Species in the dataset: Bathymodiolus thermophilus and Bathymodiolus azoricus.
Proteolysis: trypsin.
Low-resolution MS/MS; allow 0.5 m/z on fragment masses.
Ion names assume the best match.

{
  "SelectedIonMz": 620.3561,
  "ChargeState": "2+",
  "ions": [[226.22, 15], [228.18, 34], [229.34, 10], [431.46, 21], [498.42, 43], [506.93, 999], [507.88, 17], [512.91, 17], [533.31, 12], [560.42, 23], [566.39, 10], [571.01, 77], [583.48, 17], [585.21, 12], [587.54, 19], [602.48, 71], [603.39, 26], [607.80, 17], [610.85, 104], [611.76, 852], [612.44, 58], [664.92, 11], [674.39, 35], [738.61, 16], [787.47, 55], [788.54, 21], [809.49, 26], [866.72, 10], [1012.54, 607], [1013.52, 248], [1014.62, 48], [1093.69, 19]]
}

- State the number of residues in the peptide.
  The peptide has 12 residues.

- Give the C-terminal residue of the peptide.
  Lysine (K)

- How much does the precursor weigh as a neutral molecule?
  1238.698 Da = 2 × (m/z − 1.00728).

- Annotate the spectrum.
  b2 at 228.18; y5 at 431.46; y10^2+ at 506.93; y6 at 560.42; b5 at 566.39; y11^2+ at 571.01; prec-H2O^2+ at 611.76; y7 at 674.39; y8 at 787.47; y8 13C at 788.54; b7 at 809.49; y10 at 1012.54; y10 13C at 1013.52; b11 at 1093.69

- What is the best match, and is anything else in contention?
  VKPQINEGGGIK
ID confidence: very strong, 99%
Not ruled out: none in contention

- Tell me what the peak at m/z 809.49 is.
  What appears at m/z 809.49 is b7, namely the first 7 residues (VKPQINE), charge 1+.

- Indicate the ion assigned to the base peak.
  The peak at m/z 506.93 is assigned to y10^2+, which represents the last 10 residues (PQINEGGGIK), charge 2+.